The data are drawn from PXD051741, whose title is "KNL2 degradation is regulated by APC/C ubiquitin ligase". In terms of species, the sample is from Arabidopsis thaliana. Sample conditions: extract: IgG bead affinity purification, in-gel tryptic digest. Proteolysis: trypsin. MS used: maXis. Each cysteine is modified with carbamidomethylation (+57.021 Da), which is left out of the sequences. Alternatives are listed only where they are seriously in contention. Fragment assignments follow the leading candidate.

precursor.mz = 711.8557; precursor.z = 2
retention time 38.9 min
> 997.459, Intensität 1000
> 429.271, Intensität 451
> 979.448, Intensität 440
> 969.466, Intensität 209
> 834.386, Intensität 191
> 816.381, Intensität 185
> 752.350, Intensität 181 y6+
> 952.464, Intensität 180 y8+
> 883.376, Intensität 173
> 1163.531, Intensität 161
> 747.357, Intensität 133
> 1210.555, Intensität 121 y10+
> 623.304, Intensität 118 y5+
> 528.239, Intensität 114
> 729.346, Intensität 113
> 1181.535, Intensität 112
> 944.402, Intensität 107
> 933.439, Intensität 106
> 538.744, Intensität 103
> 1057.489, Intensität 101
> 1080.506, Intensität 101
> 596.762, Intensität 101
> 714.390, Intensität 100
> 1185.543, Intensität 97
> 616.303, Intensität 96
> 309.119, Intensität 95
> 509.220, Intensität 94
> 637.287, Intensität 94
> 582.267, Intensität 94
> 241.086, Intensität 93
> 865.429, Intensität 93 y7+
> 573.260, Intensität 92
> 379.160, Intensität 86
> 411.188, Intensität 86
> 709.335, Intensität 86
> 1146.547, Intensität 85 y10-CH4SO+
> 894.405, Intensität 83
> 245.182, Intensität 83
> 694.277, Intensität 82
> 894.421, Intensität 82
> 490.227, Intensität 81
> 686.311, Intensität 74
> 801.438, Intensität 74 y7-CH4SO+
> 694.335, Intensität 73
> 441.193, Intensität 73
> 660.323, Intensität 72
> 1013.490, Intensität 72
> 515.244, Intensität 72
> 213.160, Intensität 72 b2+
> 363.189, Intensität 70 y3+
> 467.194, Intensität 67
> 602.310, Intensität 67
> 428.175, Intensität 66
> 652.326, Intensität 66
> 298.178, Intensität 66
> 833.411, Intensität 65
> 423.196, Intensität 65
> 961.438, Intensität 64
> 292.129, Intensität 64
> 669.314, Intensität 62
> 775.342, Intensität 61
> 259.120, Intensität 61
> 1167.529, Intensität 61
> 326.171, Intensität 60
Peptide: VLEESLEIM(+15.99)SEK
Est. probability: 0.90
Modified residues: oxidation on M9
Monoisotopic mass: 1421.6960 Da
Intensity explained: 13%
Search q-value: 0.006
Measured neutral mass: 1421.697 Da